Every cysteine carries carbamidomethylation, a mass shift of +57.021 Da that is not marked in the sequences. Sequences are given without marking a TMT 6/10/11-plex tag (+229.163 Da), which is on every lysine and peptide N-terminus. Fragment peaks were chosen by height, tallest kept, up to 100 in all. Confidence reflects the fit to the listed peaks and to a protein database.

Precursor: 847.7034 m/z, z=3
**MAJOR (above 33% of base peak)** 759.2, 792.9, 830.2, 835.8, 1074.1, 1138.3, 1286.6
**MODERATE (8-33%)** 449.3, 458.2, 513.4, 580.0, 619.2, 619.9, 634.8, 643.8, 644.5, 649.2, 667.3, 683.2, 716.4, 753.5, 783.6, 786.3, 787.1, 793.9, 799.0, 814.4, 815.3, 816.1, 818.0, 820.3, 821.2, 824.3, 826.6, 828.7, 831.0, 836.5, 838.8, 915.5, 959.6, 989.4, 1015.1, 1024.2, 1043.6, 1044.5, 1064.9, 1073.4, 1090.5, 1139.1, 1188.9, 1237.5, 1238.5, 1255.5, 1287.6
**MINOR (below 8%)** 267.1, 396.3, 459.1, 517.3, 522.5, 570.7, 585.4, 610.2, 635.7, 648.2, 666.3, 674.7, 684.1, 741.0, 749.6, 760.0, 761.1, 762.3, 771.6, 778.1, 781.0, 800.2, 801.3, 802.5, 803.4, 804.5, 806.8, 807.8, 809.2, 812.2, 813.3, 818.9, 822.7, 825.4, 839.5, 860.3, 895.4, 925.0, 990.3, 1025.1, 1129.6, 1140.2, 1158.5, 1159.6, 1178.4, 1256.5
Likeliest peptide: PEETQTQDQPM(ox)EEEEVETF [very likely] or PEETQTQDQP(ox)MEEEEVETF [long shot]
The peaks do not settle the modification site.
Formula: C103[13C]4H162N23[15N]O45S | Mass error: -2.7 ppm | Bond coverage: 12 of 18 | Protein match: Heat shock protein HSP 90-alpha (Hsp90aa1, P82995) | Protein's organism: Rattus norvegicus | Peptide ends: one end was not made by the enzyme
Peaks accounted for under the best match: 830.2 (b12²⁺) | 1138.3 (b17²⁺) | 1286.6 (b9) | 1073.4 (b16²⁺) | 1024.2 (b15²⁺) | 1287.6 (b9 iso1) | 643.8 (b9²⁺) | 1043.6 (b7) | 1188.9 (b18²⁺) | 634.8 (b9-H2O²⁺) | 1255.5 (y10) | 814.4 (b5) | 915.5 (b6) | 1044.5 (b7 iso1) | 753.5 (y6) | 959.6 (b14²⁺) | 1015.1 (b15-H2O²⁺) | 1256.5 (y10 iso1) | 585.4 (b3) | 267.1 (y2) | 396.3 (y3)

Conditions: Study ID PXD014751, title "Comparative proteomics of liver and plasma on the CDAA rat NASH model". Sample origin: Rattus norvegicus. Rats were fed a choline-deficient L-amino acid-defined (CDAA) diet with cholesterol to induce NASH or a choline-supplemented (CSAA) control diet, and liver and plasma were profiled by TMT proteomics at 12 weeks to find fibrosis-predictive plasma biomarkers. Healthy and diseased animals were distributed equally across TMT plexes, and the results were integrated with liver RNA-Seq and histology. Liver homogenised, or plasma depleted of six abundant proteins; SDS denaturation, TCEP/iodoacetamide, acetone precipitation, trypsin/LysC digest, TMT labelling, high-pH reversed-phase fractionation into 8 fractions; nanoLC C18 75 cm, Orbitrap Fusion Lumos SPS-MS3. Sample conditions: strain: Han Wistar (RjHan:WI); time: 12 weeks on diet; diet: CDAA and CSAA animals mixed in one TMT plex. For digestion, trypsin was used. Instrument and fragmentation method: Orbitrap Fusion Lumos, CID. Fragments were measured at unit resolution, so match them within 0.5 m/z.